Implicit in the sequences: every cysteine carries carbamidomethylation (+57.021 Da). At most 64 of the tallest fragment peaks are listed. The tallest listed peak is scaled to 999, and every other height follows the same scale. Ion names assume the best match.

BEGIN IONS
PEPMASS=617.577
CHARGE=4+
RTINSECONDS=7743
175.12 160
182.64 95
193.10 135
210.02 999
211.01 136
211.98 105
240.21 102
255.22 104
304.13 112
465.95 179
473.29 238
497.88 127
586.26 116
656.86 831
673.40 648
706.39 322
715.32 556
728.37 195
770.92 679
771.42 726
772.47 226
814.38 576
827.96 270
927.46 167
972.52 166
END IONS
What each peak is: 175.12 y1 +R; 728.37 y6; 656.86 y11++; 706.39 y12++ +V; 770.92 y13++ +E; 586.26 b4; 715.32 b5 +E; 814.38 b6 +V; 927.46 b7 +I; 771.42 y13++ 13C
Best match: QRDWEVIEVPFRLAPAEQQR [highly likely]
PTMs: none | Theoretical neutral mass: 2466.2768 Da | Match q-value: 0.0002 | Residues whose order the peaks leave open: Q1-W4, P10-A14, P15-Q19

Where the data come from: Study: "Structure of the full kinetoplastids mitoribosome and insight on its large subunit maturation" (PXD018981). The study's record names Leishmania tarentolae and Trypanosoma cruzi cruzi. The enzyme used for digestion was trypsin. Instrument of acquisition: Q Exactive.